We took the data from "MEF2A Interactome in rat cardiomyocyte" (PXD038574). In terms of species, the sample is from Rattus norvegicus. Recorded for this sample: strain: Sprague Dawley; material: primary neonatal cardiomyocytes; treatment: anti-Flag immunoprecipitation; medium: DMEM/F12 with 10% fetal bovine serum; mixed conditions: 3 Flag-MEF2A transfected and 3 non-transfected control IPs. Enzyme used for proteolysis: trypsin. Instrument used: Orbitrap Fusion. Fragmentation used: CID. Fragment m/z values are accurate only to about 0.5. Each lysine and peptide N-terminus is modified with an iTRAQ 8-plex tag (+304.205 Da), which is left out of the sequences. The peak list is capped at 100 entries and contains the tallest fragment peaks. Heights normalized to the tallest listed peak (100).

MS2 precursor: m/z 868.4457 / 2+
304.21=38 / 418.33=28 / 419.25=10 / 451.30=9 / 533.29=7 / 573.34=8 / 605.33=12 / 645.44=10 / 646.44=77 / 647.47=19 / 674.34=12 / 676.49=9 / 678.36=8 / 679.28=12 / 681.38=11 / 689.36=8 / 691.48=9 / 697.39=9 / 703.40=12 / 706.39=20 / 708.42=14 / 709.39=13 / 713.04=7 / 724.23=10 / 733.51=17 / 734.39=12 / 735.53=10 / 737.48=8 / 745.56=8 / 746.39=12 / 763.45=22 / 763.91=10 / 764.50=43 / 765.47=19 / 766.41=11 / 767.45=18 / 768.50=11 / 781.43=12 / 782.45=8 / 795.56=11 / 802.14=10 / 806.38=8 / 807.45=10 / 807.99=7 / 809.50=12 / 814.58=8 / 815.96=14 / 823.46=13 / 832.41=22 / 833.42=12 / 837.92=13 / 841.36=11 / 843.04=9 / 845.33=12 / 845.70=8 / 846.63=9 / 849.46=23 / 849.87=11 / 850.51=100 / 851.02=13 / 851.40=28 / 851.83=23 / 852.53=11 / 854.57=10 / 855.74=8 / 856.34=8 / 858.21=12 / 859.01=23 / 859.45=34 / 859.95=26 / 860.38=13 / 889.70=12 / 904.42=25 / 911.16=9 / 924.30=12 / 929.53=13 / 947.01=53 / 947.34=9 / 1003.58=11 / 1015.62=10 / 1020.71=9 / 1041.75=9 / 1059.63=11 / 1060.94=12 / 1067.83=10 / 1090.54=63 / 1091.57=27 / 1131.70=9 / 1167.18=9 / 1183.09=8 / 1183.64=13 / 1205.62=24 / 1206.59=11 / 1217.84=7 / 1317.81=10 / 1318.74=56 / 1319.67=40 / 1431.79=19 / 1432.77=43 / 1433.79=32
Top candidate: ILDSVGIEADDER
Confidence in the match: 99%
Calculated monoisotopic mass: 1734.8943 Da
Matched intensity: 37%
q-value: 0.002
Residues whose order the peaks leave open: G6-E8, A9-D10, E12-R13
Marked peaks:
y2 +ER 304.21
y3 +D 419.25
y5 +AD 605.33
y8 +GIE 904.42
y9 +V 1003.58
y10 +S 1090.54
y11 +D 1205.62
y12 +L 1318.74
b1 +I 418.33
b3 +LD 646.44
b4 +S 733.51
b5 +V 832.41
b8 +GIE 1131.70
b10 +AD 1317.81
b11 +D 1432.77
b5-H2O 814.58
precursor-H2O^2 859.45
b3 isotope 647.47
b5 isotope 833.42
y10 isotope 1091.57
y11 isotope 1206.59
y12 isotope 1319.67
b11 isotope 1433.79